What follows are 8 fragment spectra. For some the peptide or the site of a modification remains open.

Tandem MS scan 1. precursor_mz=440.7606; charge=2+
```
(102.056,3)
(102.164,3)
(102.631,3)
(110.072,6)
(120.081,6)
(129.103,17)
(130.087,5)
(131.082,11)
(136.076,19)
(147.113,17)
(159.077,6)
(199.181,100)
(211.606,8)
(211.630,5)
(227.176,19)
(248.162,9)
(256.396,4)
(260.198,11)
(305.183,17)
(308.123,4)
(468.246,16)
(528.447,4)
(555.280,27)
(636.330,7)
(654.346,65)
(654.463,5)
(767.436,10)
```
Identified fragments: {"y1 +K": 147.113, "y2 +T": 248.162, "y3 +G": 305.183, "y4 +Y": 468.246, "y5 +S": 555.280, "y6 +V": 654.346, "y7 +I": 767.436, "b2 +II": 227.176, "y1-H2O": 129.103, "y1-NH3": 130.087, "y6-H2O": 636.330, "a2": 199.181, "internal-GT-CO": 131.082, "internal-GT": 159.077, "internal-SYG": 308.123, "imm(Y)": 136.076}
Best match: IIVSYGTK, 0.99
Calculated mass: 879.5066 Da; Share of listed intensity explained: 86%; Protein match: Uncharacterized protein YloU (yloU, O34318); Position in protein: 74-81; Taxon: Bacillus subtilis; Specificity: one end was not made by the enzyme

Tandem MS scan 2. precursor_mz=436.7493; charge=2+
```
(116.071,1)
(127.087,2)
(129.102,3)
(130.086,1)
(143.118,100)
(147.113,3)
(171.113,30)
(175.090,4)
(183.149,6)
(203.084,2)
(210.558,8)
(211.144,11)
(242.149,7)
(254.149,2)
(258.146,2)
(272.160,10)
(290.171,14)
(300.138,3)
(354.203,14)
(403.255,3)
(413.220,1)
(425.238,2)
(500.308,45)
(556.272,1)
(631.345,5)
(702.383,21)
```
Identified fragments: {"y1 +K": 147.113, "y2 +E[Methyl]": 290.171, "y3 +L": 403.255, "y4 +P": 500.308, "y5 +M": 631.345, "y6 +A": 702.383, "b2 +AV": 171.113, "b3 +A": 242.149, "y1-H2O": 129.102, "y1-NH3": 130.086, "y2-H2O": 272.160, "a2": 143.118, "internal-AM-CO": 175.090, "internal-PL-CO": 183.149, "internal-AM": 203.084, "internal-PL": 211.144, "internal-AMP": 300.138, "internal-PLE[Methyl]": 354.203, "internal-AMPL": 413.220}
Best match: AVAMPLE[Methyl]K, 0.90
Calculated mass: 871.4837 Da; Share of listed intensity explained: 94%; Protein match: NADH dehydrogenase-like protein YjlD (yjlD, P80861); Position in protein: 59-66; Taxon: Bacillus subtilis

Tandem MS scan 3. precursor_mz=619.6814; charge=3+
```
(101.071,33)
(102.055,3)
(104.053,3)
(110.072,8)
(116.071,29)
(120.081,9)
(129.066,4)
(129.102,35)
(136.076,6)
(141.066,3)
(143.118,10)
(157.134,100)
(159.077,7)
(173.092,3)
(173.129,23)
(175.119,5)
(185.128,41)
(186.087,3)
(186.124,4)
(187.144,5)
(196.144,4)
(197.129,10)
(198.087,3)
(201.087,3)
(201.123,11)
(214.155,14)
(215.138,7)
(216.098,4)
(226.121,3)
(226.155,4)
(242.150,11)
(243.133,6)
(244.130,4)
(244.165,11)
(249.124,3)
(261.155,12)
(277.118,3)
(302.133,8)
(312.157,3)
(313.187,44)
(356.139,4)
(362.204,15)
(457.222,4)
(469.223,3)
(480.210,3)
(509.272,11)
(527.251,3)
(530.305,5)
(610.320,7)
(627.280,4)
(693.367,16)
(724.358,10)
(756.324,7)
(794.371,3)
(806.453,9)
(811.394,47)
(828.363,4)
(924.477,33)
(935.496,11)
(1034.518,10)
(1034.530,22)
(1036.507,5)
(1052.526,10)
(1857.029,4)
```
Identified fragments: -
Best match: unassigned

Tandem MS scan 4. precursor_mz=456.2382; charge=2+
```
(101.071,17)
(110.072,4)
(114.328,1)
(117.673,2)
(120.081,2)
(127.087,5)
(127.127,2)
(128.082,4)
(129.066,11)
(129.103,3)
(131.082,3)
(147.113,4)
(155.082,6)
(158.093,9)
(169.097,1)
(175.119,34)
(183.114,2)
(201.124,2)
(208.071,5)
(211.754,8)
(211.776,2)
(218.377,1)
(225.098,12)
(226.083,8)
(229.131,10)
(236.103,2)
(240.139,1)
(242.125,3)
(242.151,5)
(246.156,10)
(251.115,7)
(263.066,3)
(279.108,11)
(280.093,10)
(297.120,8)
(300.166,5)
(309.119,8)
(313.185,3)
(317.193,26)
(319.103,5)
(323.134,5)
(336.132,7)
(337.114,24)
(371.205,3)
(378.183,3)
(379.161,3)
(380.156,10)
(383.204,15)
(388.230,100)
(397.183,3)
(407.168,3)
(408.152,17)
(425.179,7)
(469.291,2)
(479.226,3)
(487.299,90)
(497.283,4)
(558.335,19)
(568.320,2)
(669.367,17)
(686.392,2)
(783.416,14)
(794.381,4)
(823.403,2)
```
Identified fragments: {"y1 +R": 175.119, "y2 +A": 246.156, "y3 +A": 317.193, "y4 +A": 388.230, "y5 +V": 487.299, "y6 +A": 558.335, "y7 +Q": 686.392, "y8 +N[Ammonia-loss]": 783.416, "b2 +GA": 129.066, "b3 +N[Ammonia-loss]": 226.083, "b5 +QA": 425.179, "y1-NH3": 158.093, "y2-NH3": 229.131, "y3-NH3": 300.166, "y4-NH3": 371.205, "y7-NH3": 669.367, "b3-H2O": 208.071, "b4-H2O": 336.132, "b4-NH3": 337.114, "b5-H2O": 407.168, "b5-NH3": 408.152, "a2": 101.071, "a5": 397.183, "internal-AVA": 242.151, "internal-AN[Ammonia-loss]Q": 297.120, "internal-AVAA": 313.185}
Best match: GAN[Ammonia-loss]QAVAAAR, 0.70

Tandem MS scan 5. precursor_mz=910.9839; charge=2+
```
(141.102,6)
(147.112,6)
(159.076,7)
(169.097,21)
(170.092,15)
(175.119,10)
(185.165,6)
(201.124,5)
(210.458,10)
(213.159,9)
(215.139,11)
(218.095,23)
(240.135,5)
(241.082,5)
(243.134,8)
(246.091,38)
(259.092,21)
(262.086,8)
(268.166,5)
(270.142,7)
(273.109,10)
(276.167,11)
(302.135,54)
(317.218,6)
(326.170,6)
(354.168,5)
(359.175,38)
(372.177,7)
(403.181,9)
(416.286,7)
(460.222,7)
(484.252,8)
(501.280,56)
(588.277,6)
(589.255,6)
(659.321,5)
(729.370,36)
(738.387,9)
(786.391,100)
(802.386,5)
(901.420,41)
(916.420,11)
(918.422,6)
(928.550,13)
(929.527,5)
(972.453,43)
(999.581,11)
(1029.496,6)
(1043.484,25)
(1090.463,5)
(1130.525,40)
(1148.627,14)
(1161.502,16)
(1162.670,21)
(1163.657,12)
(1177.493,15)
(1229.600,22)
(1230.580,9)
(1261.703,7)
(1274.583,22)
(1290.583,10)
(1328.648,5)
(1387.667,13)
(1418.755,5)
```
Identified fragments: -
Best match: no reliable match

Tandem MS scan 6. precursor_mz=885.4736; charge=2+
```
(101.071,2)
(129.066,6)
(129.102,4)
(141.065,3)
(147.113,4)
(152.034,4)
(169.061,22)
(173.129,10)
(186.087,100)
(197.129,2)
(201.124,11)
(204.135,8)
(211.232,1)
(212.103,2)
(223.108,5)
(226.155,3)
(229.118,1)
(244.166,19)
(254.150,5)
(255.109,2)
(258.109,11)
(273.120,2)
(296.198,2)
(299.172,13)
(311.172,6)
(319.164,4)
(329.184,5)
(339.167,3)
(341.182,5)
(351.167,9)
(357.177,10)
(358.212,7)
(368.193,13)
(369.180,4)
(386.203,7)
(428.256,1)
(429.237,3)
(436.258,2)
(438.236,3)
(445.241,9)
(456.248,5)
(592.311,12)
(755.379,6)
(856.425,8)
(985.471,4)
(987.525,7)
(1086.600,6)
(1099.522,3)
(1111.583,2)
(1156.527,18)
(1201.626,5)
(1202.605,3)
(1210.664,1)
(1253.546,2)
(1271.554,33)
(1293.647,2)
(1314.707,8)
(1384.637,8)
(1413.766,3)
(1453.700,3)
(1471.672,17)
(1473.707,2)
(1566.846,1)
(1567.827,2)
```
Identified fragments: {"y1 +K": 147.113, "y2 +G": 204.135, "y3 +N[Deamidated]": 319.164, "y9": 987.525, "y10 +V": 1086.600, "y11 +D": 1201.626, "y12 +I": 1314.707, "y13 +V": 1413.766, "b3 +EGA": 258.109, "b4 +V": 357.177, "b5 +V": 456.248, "y1-H2O": 129.102, "y11-H2O²⁺": 592.311, "y15-NH3": 1566.846, "b2-H2O": 169.061, "b4-H2O": 339.167, "b5-H2O": 438.236, "a4": 329.184}
Best match: EGAVVIDVGVNRLEN[Deamidated]GK, 0.90
Calculated mass: 1768.9319 Da; Share of listed intensity explained: 25%; Protein match: Bifunctional protein FolD (folD, P54382); Position in protein: 222-238; Taxon: Bacillus subtilis

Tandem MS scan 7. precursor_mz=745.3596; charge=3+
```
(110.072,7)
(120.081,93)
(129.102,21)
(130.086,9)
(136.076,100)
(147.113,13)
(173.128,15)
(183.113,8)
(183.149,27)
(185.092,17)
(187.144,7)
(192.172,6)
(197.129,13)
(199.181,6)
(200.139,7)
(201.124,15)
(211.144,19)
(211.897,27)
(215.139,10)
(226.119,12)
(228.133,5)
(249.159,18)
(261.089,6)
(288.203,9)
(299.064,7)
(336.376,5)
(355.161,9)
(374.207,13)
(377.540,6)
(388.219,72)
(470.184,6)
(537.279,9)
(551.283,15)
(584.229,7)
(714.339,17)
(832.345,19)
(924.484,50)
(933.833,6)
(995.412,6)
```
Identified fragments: {"y1 +K": 147.113, "y4 +PSG": 388.219, "y5 +Y": 551.283, "y6 +Y": 714.339, "y8 +PI": 924.484, "b2 +PQ": 226.119, "b3 +E": 355.161, "b4 +N[Deamidated]": 470.184, "b5 +N": 584.229, "b7 +TF": 832.345, "b8 +Y": 995.412, "y1-H2O": 129.102, "y1-NH3": 130.086, "internal-PI-CO": 183.149, "internal-PS": 185.092, "internal-IT-CO": 187.144, "internal-IT-H2O": 197.129, "internal-PI": 211.144, "internal-IT": 215.139, "internal-PIY": 374.207, "imm(F)": 120.081, "imm(Y)": 136.076}
Best match: PQEN[Deamidated]NTFYITTPIYYPSGK, 0.70; or PQENN[Deamidated]TFYITTPIYYPSGK, 0.30
The fragments leave the site open.
Protein match: Methionine--tRNA ligase (metG, P37465); Position in protein: 2-20; Taxon: Bacillus subtilis

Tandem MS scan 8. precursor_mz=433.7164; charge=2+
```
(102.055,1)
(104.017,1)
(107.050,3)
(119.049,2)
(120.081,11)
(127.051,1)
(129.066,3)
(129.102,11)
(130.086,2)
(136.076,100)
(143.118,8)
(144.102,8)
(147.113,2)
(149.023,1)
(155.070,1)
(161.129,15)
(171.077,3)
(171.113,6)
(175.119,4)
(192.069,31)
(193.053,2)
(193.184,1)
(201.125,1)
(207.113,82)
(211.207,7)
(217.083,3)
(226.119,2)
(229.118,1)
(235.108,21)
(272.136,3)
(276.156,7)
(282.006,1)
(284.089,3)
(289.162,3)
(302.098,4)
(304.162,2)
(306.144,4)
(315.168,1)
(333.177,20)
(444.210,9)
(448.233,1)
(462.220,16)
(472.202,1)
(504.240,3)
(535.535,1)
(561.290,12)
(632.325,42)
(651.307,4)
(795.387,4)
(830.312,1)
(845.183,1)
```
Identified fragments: -
Best match: not identified

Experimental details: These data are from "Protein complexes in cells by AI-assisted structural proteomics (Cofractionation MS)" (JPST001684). Organism(s): Bacillus subtilis subsp. subtilis str. 168. Digestion of the proteins employed trypsin. Instrument: Q Exactive.